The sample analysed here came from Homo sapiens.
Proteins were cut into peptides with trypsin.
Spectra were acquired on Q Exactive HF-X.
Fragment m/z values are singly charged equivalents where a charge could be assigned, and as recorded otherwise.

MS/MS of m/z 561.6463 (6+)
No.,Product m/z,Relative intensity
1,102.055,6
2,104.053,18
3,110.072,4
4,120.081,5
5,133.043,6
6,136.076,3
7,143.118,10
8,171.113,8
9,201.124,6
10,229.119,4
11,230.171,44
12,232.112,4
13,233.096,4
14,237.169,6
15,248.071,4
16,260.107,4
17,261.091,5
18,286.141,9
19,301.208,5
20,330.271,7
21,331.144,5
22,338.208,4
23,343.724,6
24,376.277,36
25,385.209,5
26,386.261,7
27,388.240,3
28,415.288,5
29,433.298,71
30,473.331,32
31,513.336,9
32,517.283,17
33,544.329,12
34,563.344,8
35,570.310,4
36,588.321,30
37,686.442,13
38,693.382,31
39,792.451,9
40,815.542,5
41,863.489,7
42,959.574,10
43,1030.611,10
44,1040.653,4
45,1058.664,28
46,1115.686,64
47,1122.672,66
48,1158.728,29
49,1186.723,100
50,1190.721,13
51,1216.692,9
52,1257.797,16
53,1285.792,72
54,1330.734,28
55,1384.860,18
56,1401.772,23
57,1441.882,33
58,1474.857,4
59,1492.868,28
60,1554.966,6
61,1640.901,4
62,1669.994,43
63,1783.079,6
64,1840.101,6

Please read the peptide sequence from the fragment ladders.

The neutral mass of the precursor (m/z 561.6463, 6+) is 3363.834 Da.

y fragments, read from the C-terminus, starting with one water and one proton (19.018):
y1 376.277: +357.259 = K(+229.16)
y2 433.298: +57.021 = G
y4 693.382: +260.084 = a gap, perhaps E + M
y5 792.451: +99.069 = V
y6 863.489: +71.038 = A
Subtract the last y ion from the whole peptide (MH+): 2501.35 = an unassigned stretch

b-ion ladder, read starting at the N-terminus, from a single proton (1.007):
b1 301.208: +300.201 = A with the terminal +229.16
b2 388.240: +87.032 = S
b3 517.283: +129.043 = E
b4 588.321: +71.038 = A
b6 1058.664: +470.343 = a gap, perhaps K(+229.16) + L/I
b7 1115.686: +57.022 = G
b8 1186.723: +71.037 = A
b9 1285.792: +99.069 = V
b10 1384.860: +99.068 = V
b11 1441.882: +57.022 = G
b12 1554.966: +113.084 = L/I
b13 1669.994: +115.028 = D
b14 1783.079: +113.085 = L/I
b15 1840.101: +57.022 = G

Joining the ladders at b 1840.101 and y 863.489: 662.26 = an unassigned stretch

These steps get as far as (tmt)-ASEA(470.343 Da)GAVVGLDLG(662.26 Da)AV(260.084 Da)GK(tmt), leaving the gaps open. Mass does not tell L from I, so L stands for either.

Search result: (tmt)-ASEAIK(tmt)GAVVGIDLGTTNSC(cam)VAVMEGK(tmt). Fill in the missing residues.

Gap 470.343 -> IK(tmt) (470.342)
Gap 662.26 -> TTNSC(cam)V (662.269)
Gap 260.084 -> ME (260.083)
The peptide's calculated mass is 3363.835 Da.

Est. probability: 99%
Ions assigned:
b8	1186.723
b9	1285.792
y2	433.298
b7	1115.686
intact tag	230.171
b13	1669.994
y1	376.277
b11	1441.882
y4	693.382
b4	588.321
a8	1158.728
b6	1058.664
b10	1384.860
imm M	104.053
b3	517.283
a9	1257.797
y3-H2O	544.329
int(AV-CO)	143.118
int(GID)	286.141
y5	792.451
int(AV)	171.113
y6	863.489
b12	1554.966
b14	1783.079
int(ID-CO)	201.124
imm C(cam)	133.043
imm E	102.055
b15	1840.101
int(ME)	261.091
int(VGID)	385.209
b1	301.208
int(C(cam)VA)	331.144
y2-H2O	415.288
b6-H2O	1040.653
int(C(cam)V-CO)	232.112
int(ID)	229.119
b4-H2O	570.310
int(ME-CO)	233.096
int(C(cam)V)	260.107
int(SC(cam))	248.071
b2	388.240